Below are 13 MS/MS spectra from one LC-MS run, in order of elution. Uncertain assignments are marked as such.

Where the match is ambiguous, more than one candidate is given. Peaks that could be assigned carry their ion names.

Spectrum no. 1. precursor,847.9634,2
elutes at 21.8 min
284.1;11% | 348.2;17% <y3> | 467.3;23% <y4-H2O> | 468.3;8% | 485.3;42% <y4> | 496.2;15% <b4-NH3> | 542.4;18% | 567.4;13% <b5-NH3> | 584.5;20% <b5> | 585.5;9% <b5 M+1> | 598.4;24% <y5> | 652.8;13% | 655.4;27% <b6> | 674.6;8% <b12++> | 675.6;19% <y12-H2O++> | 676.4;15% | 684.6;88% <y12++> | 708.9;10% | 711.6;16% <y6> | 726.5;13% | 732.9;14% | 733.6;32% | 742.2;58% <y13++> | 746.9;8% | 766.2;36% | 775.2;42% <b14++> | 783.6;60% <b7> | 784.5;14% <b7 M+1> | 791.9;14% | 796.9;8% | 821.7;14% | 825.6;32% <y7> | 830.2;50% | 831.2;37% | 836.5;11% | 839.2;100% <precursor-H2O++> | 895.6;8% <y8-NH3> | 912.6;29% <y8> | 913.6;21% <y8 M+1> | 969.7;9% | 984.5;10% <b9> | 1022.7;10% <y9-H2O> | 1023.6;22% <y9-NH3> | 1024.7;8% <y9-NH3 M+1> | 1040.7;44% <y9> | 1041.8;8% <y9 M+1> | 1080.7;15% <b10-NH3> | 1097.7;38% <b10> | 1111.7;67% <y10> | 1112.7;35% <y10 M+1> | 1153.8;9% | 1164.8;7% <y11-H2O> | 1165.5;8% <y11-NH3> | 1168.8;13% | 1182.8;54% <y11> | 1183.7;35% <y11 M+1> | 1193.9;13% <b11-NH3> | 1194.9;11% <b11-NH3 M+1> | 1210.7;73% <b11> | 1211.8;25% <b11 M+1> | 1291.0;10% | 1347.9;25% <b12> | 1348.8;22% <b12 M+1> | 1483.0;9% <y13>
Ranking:
1. LVDK[+57.0215]AAQSNLIHSNK (confidence 65%)
2. LVD[+57.0215]KAAQSNLIHSNK (confidence 5%)
The fragments leave the site open.

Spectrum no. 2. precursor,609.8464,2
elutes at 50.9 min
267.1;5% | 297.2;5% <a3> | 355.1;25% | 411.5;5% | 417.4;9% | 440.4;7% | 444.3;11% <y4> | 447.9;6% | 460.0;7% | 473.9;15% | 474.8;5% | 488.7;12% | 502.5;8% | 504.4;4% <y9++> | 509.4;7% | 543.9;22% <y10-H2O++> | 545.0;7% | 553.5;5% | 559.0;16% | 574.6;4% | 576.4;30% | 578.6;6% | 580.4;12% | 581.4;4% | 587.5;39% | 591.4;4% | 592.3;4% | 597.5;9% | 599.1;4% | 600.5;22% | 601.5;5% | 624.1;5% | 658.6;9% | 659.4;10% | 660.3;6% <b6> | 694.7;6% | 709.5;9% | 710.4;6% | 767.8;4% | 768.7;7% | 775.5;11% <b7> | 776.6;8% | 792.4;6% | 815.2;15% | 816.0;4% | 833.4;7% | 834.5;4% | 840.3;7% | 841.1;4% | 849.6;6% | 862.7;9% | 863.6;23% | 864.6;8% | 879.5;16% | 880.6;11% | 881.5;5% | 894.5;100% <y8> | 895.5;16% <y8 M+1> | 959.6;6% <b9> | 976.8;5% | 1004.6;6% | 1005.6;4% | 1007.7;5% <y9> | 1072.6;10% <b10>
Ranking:
1. [+57.0215]-GPIPTHDLALK (confidence 30%)

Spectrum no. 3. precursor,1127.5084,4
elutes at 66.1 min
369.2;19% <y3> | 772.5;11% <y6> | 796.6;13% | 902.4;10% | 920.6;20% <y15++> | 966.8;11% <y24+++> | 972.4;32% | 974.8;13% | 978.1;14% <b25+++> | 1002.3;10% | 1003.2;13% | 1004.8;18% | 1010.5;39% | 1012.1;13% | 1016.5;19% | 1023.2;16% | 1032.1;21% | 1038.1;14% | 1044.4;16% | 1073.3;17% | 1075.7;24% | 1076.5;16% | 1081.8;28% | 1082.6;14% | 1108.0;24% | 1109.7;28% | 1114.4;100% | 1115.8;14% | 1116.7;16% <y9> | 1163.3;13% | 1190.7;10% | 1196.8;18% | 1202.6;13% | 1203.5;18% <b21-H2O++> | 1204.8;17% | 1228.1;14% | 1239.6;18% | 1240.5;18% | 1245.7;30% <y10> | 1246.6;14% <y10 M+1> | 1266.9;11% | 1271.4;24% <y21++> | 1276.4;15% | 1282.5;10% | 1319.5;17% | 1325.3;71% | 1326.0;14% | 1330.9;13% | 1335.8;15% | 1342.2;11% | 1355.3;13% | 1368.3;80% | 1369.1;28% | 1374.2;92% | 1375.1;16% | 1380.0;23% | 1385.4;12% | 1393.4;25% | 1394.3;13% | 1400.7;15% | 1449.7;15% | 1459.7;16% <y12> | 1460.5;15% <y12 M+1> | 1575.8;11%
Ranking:
1. QSIDTNSHQDHTEDVEKDQSELEHQDTIENTEQQFPPR selected as M+2 (confidence 60%)
2. QSIDTNSHQDHTEDVEKDQSELEHQDTIEN[+0.9840]TEQQFPPR selected as M+1 (confidence 15%)
A deamidated peptide is hard to tell from a heavier isotope of the unmodified one.

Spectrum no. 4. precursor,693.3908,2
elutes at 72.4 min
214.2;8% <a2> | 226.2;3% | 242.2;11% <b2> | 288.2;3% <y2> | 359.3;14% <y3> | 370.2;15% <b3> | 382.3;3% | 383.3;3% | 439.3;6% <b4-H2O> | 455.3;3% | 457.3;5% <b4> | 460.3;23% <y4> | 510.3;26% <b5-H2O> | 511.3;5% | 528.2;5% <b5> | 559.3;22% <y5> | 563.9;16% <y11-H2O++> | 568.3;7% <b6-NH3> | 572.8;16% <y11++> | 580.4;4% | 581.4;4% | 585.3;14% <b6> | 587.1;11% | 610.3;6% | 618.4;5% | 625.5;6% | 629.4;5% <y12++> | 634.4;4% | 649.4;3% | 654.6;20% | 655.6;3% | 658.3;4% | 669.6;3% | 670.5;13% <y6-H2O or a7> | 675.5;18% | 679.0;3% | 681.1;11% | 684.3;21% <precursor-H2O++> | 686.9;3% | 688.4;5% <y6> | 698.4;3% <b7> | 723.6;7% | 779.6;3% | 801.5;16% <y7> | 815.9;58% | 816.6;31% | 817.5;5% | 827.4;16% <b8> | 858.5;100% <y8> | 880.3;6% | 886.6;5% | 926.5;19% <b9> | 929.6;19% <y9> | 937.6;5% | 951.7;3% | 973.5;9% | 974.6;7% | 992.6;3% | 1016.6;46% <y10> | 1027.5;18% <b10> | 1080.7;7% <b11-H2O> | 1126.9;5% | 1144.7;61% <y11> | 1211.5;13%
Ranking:
1. [+57.0215]-ALQSAGLEVTAIR (confidence 70%)

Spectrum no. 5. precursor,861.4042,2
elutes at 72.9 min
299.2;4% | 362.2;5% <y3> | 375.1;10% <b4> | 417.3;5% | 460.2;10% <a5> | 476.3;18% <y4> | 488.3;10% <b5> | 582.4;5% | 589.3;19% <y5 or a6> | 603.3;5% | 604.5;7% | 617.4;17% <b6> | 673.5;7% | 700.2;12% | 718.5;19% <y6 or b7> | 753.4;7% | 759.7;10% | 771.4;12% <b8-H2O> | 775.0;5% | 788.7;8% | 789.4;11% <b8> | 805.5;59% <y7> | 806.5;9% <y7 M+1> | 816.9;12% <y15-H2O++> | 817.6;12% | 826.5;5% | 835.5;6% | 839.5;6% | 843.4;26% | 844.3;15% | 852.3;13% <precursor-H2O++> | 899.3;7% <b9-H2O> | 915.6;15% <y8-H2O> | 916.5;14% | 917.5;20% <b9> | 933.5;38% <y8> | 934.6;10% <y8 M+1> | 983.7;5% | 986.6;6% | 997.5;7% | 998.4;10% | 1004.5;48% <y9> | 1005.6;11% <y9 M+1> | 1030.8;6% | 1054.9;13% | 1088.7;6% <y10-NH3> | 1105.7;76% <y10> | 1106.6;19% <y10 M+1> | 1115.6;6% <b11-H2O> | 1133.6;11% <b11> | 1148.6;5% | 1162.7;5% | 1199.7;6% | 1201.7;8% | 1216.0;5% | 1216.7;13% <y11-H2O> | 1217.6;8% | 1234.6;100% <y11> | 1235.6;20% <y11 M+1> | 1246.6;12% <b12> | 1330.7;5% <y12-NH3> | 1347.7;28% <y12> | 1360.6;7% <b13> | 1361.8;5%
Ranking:
1. AN[+0.9840]GMIETAQSEINSQK (confidence 95%)
Monoisotopic mass: 1720.7938 Da
Precursor mass error: +0.0 ppm
Bonds covered: 9 of 15
Residues the ladder does not order: A1-M4, S10-E11, S14-K16

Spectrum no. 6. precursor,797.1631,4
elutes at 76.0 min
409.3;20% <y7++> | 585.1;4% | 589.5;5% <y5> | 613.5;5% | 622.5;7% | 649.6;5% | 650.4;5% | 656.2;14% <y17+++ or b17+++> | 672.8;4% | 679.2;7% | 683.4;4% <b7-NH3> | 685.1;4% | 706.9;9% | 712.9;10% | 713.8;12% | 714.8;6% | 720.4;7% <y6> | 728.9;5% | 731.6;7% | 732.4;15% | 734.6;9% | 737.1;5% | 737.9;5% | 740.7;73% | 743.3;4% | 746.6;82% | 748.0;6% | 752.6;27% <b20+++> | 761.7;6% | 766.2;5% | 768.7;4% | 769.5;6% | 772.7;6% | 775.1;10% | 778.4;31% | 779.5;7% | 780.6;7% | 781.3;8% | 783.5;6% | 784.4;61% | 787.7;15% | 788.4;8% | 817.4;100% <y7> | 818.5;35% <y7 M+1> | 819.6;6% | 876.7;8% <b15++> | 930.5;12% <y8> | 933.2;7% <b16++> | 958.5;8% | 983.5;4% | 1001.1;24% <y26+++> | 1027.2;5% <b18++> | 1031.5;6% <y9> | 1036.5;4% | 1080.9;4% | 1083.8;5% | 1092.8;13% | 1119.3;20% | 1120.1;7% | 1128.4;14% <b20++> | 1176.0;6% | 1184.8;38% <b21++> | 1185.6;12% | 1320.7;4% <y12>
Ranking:
1. AIGSENKDKLYEEHHLTSTTLPMIDTIK selected as M+1 (confidence 90%)
Monoisotopic mass: 3183.6122 Da
Bonds covered: 9 of 27
Residues the ladder does not order: A1-I2, G3-H15, T17-S18, I24-K28

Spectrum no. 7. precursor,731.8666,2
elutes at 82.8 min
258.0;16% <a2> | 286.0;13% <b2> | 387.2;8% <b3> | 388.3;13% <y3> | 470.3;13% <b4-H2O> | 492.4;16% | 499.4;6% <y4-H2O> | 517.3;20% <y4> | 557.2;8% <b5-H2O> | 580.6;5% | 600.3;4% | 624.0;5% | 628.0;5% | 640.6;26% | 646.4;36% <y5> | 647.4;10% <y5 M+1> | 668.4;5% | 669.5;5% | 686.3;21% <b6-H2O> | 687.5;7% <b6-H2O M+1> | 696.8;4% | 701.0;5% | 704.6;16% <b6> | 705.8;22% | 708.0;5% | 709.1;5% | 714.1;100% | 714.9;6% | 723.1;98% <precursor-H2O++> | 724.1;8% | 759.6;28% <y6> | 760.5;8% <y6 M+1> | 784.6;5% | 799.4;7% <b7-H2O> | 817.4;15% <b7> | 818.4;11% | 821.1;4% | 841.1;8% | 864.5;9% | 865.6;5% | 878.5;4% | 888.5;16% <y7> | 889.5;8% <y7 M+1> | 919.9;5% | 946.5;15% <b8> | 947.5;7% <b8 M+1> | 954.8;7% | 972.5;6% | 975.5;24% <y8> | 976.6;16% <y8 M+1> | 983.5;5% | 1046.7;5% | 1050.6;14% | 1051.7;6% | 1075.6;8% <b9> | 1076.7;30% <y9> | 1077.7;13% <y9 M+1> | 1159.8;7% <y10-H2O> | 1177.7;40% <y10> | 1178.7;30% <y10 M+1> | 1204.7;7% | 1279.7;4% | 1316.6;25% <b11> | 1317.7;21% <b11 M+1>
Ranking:
1. [+57.0215]-DLTTSEIEEQIK (confidence 65%)
2. D[+57.0215]LTTSEIEEQIK (confidence 5%)
The fragments leave the site open.

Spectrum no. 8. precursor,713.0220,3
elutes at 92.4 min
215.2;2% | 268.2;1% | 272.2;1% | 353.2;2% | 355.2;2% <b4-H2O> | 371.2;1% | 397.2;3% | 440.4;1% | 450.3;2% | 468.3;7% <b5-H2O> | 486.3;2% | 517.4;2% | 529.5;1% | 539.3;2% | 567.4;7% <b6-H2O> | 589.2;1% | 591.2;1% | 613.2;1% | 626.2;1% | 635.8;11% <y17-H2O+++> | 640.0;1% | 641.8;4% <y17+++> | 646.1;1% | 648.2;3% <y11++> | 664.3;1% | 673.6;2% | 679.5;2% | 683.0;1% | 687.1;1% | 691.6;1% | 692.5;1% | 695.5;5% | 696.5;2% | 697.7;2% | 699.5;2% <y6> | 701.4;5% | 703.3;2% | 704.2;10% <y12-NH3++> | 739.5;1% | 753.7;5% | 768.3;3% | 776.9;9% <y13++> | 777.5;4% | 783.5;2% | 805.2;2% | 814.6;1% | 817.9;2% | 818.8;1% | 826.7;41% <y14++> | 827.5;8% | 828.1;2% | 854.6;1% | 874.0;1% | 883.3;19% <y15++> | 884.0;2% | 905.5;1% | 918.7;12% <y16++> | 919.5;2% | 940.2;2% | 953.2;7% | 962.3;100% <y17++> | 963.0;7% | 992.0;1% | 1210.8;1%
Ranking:
1. TLSAIVEQNHDDN[+0.9840]GIVWPK (confidence 95%)
Monoisotopic mass: 2136.0487 Da
Precursor mass error: -2.1 ppm
Bonds covered: 7 of 18
Residues the ladder does not order: T1-L2, E7-Q8, N9-N13, G14-K19

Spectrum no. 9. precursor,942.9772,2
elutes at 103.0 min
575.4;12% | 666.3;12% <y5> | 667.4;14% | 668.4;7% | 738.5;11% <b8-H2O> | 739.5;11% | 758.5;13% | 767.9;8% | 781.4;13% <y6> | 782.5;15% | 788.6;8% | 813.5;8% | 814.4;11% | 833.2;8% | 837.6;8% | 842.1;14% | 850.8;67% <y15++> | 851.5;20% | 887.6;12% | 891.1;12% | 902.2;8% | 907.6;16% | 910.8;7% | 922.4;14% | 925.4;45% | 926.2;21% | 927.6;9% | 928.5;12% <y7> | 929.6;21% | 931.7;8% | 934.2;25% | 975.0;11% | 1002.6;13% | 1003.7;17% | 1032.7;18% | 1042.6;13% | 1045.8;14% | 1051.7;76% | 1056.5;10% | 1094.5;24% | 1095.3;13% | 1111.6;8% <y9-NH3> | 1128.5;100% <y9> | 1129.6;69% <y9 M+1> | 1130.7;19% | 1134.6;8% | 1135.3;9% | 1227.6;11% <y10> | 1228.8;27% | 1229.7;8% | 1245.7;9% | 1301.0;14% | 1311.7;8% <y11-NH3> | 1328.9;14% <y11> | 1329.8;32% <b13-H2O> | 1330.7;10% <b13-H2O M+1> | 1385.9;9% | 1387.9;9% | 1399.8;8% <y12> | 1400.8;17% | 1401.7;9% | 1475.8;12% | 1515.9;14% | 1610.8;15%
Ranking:
1. AIGQDATVSLFDEFDKK selected as M+1 (confidence 98%)
Monoisotopic mass: 1882.9313 Da
Bonds covered: 8 of 16
Residues the ladder does not order: A1-I2, G3-D5, S9-L10, E13-K17

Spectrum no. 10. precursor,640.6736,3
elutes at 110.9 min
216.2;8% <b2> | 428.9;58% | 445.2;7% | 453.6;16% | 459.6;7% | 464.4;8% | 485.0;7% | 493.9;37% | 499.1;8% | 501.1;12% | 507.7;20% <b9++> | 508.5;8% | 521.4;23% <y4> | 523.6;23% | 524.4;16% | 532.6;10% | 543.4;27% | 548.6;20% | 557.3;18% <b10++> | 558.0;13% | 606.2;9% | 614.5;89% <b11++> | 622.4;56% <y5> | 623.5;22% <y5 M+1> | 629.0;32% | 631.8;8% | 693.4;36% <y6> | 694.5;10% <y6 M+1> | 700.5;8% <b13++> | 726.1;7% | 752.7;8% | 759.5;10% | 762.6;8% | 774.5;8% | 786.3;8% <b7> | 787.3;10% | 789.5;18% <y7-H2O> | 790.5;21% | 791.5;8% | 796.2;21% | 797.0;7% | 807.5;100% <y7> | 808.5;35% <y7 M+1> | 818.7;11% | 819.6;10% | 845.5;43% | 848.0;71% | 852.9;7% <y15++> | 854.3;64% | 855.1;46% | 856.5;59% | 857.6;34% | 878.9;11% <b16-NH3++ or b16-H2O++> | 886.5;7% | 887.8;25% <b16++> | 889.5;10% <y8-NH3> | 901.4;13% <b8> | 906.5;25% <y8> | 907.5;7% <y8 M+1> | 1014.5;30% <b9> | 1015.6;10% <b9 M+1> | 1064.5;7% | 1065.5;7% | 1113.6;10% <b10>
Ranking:
1. SKINDIN[+0.9840]DLVNATFQVK (confidence 80%)
2. SKIN[+0.9840]DINDLVNATFQVK (confidence 15%)
The fragments leave the site open.

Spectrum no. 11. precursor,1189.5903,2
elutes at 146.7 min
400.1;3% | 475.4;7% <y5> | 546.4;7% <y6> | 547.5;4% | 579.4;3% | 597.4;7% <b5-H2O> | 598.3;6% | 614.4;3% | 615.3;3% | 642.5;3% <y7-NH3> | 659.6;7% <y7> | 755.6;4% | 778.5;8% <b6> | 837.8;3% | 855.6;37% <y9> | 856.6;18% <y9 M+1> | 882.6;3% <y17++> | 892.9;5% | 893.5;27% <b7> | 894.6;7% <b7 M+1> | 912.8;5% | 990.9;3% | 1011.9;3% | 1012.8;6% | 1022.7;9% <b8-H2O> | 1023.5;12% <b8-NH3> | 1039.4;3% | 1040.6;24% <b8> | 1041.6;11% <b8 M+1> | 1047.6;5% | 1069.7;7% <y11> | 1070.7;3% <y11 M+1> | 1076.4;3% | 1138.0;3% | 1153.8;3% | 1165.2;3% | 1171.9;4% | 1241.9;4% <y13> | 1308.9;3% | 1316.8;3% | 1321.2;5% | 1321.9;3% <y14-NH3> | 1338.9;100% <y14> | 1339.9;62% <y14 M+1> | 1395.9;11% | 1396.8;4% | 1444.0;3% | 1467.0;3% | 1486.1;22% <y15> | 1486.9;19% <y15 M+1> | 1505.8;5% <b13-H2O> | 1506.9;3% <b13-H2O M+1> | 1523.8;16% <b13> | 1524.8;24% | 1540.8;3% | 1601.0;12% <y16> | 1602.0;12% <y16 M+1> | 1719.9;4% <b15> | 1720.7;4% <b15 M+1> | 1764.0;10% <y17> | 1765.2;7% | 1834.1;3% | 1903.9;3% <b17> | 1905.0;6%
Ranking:
1. [+57.0215]-DLLSEYDFPGDDVPVIAGSALK (confidence 60%)
2. D[+57.0215]LLSEYDFPGDDVPVIAGSALK (confidence 5%)
The fragments leave the site open.

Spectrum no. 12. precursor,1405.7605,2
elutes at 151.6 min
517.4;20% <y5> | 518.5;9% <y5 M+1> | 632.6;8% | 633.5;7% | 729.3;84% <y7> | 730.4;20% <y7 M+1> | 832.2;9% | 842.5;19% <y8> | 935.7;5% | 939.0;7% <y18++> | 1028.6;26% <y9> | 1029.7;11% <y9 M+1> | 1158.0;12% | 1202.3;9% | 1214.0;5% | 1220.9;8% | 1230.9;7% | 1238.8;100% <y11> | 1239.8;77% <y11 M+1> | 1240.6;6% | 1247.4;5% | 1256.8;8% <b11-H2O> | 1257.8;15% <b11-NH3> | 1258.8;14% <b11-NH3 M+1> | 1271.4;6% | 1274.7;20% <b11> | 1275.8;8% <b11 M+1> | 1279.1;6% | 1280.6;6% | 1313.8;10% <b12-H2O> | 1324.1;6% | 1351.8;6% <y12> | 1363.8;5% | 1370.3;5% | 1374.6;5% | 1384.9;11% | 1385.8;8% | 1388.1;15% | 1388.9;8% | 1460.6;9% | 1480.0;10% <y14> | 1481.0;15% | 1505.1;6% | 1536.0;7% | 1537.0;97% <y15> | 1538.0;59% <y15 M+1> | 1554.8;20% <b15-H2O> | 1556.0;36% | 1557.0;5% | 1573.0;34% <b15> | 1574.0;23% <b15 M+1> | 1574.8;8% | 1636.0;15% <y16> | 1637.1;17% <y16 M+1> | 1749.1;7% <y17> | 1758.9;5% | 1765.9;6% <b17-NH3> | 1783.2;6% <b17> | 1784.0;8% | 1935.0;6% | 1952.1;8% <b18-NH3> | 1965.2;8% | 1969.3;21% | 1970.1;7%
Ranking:
1. ELELFTNSQLVGAGLPLWLPN[+0.9840]GATIR (confidence 85%)
Monoisotopic mass: 2809.5014 Da
Precursor mass error: +1.8 ppm
Bonds covered: 11 of 25
Residues the ladder does not order: E1-S8, A13-G14, P16-L17, P20-N21, G22-R26

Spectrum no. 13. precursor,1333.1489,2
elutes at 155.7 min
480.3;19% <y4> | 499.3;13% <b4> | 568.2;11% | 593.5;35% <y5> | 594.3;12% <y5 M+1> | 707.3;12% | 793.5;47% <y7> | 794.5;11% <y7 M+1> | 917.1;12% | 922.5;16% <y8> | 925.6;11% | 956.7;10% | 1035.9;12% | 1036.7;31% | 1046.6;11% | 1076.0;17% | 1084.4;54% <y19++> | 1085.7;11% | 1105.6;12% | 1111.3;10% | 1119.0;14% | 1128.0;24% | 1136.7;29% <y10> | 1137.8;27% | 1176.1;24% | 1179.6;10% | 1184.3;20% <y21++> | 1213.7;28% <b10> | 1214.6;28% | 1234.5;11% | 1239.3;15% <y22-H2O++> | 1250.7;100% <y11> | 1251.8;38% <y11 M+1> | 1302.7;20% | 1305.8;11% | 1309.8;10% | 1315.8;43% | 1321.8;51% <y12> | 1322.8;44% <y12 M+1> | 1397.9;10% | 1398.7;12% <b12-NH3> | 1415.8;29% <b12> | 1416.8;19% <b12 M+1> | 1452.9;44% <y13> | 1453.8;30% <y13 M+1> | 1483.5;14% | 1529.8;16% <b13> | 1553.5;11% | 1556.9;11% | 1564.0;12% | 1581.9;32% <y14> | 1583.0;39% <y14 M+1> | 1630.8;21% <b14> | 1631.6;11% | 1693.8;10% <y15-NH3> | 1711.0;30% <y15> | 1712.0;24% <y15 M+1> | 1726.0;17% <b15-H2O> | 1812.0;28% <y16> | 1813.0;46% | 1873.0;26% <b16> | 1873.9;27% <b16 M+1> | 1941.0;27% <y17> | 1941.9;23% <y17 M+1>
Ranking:
1. [+57.0215]-LQISPEETEEMANTLESILDFAK (confidence 70%)

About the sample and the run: The sample under study is from Staphylococcus aureus subsp. aureus str. Newman. Glass-bead lysis, TCEP reduction, iodoacetamide alkylation, tryptic in-solution digest, C18 ZipTip desalting; nanoLC (20 cm C18, 180 min acetonitrile gradient) on Orbitrap Elite/Velos Pro, full scan at 60,000 resolution, top-20 CID MS/MS in ion trap. Recorded for this sample: strain: Newman; material: cells; medium: chemically defined medium without methionine; treatment: methionine addition after methionine deprivation; dose: 10 mM methionine; time: 240 min after methionine addition; method: Orbitrap Elite, label-free. Cleavage enzyme: trypsin. Fragmentation method: CID. MS2 resolution: low (0.5 m/z tolerance).